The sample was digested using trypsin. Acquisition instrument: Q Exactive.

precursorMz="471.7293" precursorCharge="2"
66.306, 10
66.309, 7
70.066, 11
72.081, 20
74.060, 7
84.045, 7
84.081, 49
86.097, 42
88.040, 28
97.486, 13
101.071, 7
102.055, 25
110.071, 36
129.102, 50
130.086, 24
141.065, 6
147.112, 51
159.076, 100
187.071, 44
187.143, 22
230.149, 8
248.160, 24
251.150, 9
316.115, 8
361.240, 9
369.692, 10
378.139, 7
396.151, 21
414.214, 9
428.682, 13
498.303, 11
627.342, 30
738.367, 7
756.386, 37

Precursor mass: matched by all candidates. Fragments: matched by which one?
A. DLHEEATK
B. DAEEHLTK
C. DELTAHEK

It is B, DAEEHLTK.

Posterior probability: 99%
Fragment matches: 147.112 y1 | 248.160 y2 | 361.240 y3 | 498.303 y4 | 627.342 y5 | 756.386 y6 | 414.214 y7++ | 187.071 b2 | 316.115 b3 | 129.102 y1-H2O | 130.086 y1-NH3 | 230.149 y2-H2O | 369.692 y6-H2O++ | 88.040 a1 | 159.076 a2 | 251.150 HL internal | 378.139 EEH-H2O internal | 396.151 EEH internal | 74.060 T immonium | 84.045 E-H2O immonium | 84.081 K-NH3 immonium | 86.097 L/I immonium | 102.055 E immonium | 110.071 H immonium